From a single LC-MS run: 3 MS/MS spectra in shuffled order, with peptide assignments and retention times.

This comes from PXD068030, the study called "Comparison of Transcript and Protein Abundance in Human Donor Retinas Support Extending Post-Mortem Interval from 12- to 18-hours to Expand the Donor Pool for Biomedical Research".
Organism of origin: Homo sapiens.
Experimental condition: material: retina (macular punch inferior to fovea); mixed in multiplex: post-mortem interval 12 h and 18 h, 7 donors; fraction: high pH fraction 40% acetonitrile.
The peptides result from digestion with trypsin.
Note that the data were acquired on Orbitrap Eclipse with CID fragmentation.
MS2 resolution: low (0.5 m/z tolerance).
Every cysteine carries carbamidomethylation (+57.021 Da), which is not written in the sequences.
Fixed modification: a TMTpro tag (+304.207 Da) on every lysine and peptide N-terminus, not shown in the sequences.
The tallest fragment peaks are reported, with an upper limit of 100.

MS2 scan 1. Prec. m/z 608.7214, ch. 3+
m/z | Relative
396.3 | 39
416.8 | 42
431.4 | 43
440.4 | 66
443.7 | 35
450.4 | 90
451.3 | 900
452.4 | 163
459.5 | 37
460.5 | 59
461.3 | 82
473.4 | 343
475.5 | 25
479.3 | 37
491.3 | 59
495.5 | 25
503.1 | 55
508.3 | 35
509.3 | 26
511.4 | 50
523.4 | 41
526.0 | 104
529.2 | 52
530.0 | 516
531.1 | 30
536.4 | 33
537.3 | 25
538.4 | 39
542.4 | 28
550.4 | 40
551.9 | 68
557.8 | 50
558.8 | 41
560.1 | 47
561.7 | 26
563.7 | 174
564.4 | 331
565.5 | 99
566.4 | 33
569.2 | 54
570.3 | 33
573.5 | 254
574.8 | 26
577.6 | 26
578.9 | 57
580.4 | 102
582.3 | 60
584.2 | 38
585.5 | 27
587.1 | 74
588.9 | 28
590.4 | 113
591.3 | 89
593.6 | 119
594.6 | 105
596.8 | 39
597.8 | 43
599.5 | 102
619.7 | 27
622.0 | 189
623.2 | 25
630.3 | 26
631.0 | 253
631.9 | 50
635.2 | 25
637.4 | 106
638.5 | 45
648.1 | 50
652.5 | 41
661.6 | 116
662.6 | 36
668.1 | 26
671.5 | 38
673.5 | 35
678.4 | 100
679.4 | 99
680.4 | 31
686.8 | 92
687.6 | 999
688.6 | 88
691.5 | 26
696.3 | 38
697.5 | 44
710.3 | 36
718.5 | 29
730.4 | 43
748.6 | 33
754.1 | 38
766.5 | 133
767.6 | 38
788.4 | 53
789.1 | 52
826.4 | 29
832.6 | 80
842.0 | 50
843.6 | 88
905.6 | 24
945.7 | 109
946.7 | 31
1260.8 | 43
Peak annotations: 451.3 = y1; 564.4 = y2; 766.5 = y4; 832.6 = b5; 945.7 = b6; 473.4 = b6^2; 530.0 = b7^2; 1260.8 = b9; 687.6 = b10^2; 678.4 = b10-H2O^2; 452.4 = y1 isotope; 767.6 = y4 isotope; 946.7 = b6 isotope
Peptide matches:
- IFPGLILSDIK (confidence 98%)
Elution time: 98.3 minutes

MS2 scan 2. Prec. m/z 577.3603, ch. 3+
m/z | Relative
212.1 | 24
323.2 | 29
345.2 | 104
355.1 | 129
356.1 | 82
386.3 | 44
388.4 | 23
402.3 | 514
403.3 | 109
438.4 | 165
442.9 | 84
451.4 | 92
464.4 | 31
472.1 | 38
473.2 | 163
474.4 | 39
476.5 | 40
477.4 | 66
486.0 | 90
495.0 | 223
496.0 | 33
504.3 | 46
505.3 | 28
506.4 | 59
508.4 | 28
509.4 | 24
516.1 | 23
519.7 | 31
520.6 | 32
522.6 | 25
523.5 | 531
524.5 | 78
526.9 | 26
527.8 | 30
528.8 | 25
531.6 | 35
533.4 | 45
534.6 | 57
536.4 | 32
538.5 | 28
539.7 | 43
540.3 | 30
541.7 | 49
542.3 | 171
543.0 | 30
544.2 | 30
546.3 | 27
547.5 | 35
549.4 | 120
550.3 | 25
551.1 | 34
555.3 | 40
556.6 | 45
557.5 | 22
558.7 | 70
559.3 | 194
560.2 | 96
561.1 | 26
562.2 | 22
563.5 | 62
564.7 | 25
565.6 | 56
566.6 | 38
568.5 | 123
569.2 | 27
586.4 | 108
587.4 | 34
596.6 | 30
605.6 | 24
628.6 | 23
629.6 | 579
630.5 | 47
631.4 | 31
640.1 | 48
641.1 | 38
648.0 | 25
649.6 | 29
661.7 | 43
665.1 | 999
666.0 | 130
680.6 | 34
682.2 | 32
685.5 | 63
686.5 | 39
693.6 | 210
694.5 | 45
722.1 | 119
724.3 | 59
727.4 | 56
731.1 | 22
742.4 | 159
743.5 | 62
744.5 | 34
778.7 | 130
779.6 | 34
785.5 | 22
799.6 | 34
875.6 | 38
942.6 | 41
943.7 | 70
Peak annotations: 345.2 = y3; 402.3 = y4; 473.2 = y5; 586.4 = y6; 685.5 = y7; 742.4 = y8; 542.3 = y12^2; 875.6 = b6; 438.4 = b6^2; 495.0 = b7^2; 523.5 = b8^2; 629.6 = b10^2; 665.1 = b11^2; 693.6 = b12^2; 722.1 = b13^2; 778.7 = b14^2; 486.0 = b7-H2O^2; 403.3 = y4 isotope; 474.4 = y5 isotope; 587.4 = y6 isotope; 743.5 = y8 isotope
Peptide matches:
- VFPGVALGVIAGGIR (confidence 99%)
Elution time: 93.3 minutes

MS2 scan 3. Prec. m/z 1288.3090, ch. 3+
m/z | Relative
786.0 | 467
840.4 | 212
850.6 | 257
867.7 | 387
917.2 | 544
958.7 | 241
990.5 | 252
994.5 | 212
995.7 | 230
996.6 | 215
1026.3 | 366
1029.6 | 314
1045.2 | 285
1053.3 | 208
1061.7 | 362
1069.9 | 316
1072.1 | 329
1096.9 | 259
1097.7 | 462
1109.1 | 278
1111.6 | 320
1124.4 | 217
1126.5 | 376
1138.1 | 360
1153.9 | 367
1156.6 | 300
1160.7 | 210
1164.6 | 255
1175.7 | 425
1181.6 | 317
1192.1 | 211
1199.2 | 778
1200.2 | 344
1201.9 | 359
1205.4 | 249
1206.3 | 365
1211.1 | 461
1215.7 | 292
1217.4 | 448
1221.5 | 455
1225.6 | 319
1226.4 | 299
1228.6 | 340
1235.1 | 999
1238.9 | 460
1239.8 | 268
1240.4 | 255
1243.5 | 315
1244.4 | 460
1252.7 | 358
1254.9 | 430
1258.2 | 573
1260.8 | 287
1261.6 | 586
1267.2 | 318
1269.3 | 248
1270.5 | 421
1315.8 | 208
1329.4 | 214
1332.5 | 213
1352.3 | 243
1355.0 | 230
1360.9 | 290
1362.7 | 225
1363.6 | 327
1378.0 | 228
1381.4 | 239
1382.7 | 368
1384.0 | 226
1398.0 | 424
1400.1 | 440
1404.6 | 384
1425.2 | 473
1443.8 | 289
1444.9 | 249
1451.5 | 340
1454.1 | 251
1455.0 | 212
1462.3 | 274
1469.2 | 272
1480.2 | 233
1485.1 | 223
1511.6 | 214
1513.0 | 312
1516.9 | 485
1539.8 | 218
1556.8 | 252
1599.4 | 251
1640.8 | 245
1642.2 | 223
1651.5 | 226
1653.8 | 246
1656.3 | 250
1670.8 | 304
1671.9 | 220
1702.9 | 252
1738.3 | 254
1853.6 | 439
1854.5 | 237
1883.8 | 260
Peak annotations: 1225.6 = y11; 1443.8 = y13; 1556.8 = y14; 1670.8 = y15; 1883.8 = y18; 1656.3 = y30^2; 995.7 = b6; 786.0 = b11^2; 867.7 = b12^2; 917.2 = b13^2; 990.5 = b14^2; 1061.7 = b16^2; 1384.0 = b22^2; 1651.5 = b27^2; 1653.8 = y15-NH3; 1539.8 = y14-NH3 or y28-H2O^2; 1444.9 = y13 isotope; 1671.9 = y15 isotope
Peptide matches:
- TFDVNNPLHLDYVM[+15.9949]AAANLFAQTYGLTGSQDR (confidence 99%)
Elution time: 111.7 minutes